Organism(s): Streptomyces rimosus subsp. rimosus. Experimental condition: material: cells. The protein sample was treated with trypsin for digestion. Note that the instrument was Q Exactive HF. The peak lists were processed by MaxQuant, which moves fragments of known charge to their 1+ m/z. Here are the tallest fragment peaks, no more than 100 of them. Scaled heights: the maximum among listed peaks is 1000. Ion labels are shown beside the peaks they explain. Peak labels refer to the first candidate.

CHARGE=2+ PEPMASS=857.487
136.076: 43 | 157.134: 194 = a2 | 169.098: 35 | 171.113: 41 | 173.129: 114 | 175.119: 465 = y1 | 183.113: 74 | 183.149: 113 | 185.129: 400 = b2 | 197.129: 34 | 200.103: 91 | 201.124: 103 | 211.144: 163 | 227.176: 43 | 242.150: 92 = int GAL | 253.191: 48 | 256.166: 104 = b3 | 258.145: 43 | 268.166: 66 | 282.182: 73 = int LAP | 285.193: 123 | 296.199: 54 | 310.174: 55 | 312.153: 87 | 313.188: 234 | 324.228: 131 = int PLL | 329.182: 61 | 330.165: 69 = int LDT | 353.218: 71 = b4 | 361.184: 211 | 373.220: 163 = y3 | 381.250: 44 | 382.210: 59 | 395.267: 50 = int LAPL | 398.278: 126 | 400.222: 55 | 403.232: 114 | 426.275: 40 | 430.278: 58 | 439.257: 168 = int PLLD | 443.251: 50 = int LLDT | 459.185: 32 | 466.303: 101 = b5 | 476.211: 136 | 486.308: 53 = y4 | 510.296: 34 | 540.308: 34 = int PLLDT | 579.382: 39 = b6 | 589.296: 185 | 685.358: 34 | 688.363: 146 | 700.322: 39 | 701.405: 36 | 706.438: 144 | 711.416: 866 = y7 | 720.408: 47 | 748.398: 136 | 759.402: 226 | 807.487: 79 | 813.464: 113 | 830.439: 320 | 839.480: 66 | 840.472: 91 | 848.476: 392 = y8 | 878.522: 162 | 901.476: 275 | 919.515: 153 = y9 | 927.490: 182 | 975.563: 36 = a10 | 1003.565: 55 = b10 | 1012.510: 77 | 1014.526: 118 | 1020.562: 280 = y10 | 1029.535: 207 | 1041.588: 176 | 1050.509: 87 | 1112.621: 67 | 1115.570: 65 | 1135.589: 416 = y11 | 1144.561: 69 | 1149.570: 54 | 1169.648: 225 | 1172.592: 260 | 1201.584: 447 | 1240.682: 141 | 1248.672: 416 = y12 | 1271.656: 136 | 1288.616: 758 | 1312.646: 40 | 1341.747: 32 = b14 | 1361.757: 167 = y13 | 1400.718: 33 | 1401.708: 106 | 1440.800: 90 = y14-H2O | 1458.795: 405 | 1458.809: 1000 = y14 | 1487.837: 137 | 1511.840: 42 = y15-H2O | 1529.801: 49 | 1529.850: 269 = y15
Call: ALAPLLDTAHPGALPTR
Reliability: near certain, 99%
Modified residues: none; Order taken from the database: A1-L2, P11-A13, P15-T16